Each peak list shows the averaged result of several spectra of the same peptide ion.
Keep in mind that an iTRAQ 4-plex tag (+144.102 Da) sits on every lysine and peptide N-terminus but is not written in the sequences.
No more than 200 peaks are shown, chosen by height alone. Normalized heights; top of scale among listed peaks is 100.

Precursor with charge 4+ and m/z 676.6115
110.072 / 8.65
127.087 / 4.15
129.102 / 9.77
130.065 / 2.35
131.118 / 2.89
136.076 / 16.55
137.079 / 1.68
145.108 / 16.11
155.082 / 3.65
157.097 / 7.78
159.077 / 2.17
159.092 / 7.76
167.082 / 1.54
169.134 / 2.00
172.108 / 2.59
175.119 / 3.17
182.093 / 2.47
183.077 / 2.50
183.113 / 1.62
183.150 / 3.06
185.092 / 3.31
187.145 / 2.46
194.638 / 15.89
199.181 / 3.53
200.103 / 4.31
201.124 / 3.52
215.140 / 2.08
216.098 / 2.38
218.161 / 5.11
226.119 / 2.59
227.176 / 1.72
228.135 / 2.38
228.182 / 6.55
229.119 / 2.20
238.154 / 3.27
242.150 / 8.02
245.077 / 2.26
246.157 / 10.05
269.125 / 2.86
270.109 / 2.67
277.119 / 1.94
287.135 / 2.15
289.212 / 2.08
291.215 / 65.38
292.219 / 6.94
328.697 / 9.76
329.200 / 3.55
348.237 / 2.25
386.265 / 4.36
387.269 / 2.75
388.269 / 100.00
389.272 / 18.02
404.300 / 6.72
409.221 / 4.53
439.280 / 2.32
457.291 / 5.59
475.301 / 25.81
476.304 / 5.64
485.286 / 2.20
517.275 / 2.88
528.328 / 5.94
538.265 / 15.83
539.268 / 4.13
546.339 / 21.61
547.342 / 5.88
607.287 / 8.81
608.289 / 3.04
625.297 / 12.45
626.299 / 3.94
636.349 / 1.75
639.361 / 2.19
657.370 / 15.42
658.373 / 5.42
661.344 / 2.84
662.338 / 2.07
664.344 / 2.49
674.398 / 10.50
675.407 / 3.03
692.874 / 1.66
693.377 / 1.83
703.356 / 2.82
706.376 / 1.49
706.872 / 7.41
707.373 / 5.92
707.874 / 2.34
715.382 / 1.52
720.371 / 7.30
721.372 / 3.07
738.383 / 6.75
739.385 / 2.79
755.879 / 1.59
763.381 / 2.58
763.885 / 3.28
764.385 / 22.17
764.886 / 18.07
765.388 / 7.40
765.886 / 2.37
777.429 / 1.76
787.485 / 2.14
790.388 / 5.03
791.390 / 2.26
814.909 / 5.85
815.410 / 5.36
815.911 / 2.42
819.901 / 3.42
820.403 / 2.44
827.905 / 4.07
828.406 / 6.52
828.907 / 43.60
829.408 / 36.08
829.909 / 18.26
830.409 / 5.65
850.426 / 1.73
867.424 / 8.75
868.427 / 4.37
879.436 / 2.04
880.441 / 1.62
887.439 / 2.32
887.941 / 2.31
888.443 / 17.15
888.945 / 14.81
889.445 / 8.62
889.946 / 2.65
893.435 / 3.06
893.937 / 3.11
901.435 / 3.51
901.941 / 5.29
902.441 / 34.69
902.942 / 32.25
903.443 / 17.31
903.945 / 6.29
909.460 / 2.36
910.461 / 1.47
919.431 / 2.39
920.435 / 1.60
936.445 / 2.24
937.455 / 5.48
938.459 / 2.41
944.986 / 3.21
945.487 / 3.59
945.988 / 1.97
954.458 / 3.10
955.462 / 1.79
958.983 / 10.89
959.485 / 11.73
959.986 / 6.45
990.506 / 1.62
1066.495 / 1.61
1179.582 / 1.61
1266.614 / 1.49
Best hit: TYESLESWKDEFLIQASPK 0.99
PTMs: only the fixed ones
Chemical formula: C116[13C]9H191N26[15N]3O37
Calculated monoisotopic mass: 2702.4169 Da
Explained intensity: 78%
Stretches of unproven order: W8-K9
Peak identities:
ion	m/z
y2+	388.27
y1+	291.22
b11++	828.91
b11++ M+1	829.41
b12++	902.44
b12++ M+1	902.94
y3+	475.30
b10++	764.39
y4+	546.34
b11++ M+2	829.91
b10++ M+1	764.89
y2+ M+1	389.27
b12++ M+2	903.44
Imm-Y	136.08
intact tag	145.11
y2++	194.64
b3+	538.27
y5-NH3+	657.37
b4+	625.30
b13++ M+1	959.49
b13++	958.98
y5+	674.40
b1+	246.16
y5-H2O++	328.70
b4-H2O+	607.29
b6+	867.42
IQ internal	242.15
SP-CO internal	157.10
Imm-W	159.09
b9++	706.87
b10++ M+2	765.39
b5-H2O+	720.37
y1+ M+1	292.22
b5+	738.38
b13++ M+2	959.99
b12++ M+3	903.95
y4-H2O+	528.33
b9++ M+1	707.37
y4+ M+1	547.34
b11++ M+3	830.41
y3+ M+1	476.30
y3-H2O+	457.29
y5-NH3+ M+1	658.37
a1+	218.16
b2+	409.22
b6+ M+1	868.43
QA internal	200.10
b3+ M+1	539.27
b4+ M+1	626.30
y5-H2O++ M+1	329.20
LI-CO internal	199.18
SL internal	201.12
b11-H2O++	819.90
SP internal	185.09
y3++	238.15
b12-H2O++ M+1	893.94
b7+	954.46
b5-H2O+ M+1	721.37
b12-H2O++	893.44
b4-H2O+ M+1	608.29
y5+ M+1	675.41
KDE internal	517.28
QAS-H2O internal	269.13
SWKD internal	661.34
WKDE internal	703.36
b5+ M+1	739.39
QA-CO internal	172.11
KDEF internal	664.34
b11-H2O++ M+1	820.40
b10++ M+3	765.89
b9++ M+2	707.87
DE internal	245.08
b7-H2O+	936.45
AS internal	159.08
QAS internal	287.14
y6+	787.49
SWKD internal M+1	662.34
EF internal	277.12
b7+ M+1	955.46
LI internal	227.18
Imm-Y M+1	137.08
SL-H2O internal	183.11
SP-H2O internal	167.08

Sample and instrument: This sample is of Plasmodium falciparum origin. The method of fragmentation was HCD.